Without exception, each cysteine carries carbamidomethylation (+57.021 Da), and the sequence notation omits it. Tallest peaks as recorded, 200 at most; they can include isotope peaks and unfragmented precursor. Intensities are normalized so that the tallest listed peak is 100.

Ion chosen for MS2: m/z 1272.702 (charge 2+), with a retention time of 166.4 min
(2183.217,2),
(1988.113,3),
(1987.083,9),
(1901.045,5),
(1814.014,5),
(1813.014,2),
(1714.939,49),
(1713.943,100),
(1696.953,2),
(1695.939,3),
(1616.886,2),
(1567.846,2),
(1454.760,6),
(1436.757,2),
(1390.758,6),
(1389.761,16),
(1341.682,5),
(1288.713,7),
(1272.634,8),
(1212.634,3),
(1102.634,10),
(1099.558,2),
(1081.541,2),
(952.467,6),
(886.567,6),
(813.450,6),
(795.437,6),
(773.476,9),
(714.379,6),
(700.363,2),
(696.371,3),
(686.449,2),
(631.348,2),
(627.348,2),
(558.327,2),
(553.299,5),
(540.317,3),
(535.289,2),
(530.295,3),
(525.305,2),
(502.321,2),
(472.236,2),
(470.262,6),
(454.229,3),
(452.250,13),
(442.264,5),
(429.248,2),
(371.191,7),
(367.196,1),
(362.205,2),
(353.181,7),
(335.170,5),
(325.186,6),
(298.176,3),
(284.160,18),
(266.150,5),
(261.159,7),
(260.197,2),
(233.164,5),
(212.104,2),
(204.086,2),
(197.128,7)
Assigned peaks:
260.20 → y2+ +LK
502.32 → y4+ +EL
686.45 → y6+ +AL
773.48 → y7+ +S
886.57 → y8+ +L
1102.63 → y10+ +SE
1288.71 → y11+ +W
1389.76 → y12+ +T
1616.89 → y14+ +NI
1713.94 → y15+ +P
1813.01 → y16+ +V
1987.08 → y18+ +SS
2183.22 → y20+ +PV
261.16 → b2+ +LF
362.21 → b3+ +T
558.33 → b5+ +PV
1695.94 → y15-H2O+
540.32 → b5-H2O+
627.35 → b6-H2O+
714.38 → b7-H2O+
813.45 → b8-H2O+
233.16 → a2+
197.13 → internal PV
212.10 → internal PN
266.15 → internal PVS-H2O
284.16 → internal PVS
298.18 → internal TPV
325.19 → internal PNI
371.19 → internal PVSS
470.26 → internal PVSSV
1390.76 → y12+ 13C
1696.95 → y15-H2O+ 13C
1714.94 → y15+ 13C
Possible identities:
1) LFTPVSSVPNITWSELSALELLK - 99%
Mods: none; Molecular formula: C119H190N26O35; Theoretical neutral mass: 2543.3887 Da; Cleavages seen: 14 of 22; From protein: Urea transporter 1 (Slc14a1, Q8VHL0); Position in protein: 197-219; Measured neutral mass: 2543.389 Da

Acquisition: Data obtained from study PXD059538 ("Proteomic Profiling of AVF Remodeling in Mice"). Sample species: Mus musculus. The sample: material: inferior vena cava tissue; time: postoperative day 7. The protease here was trypsin. Acquisition was done on Q Exactive HF.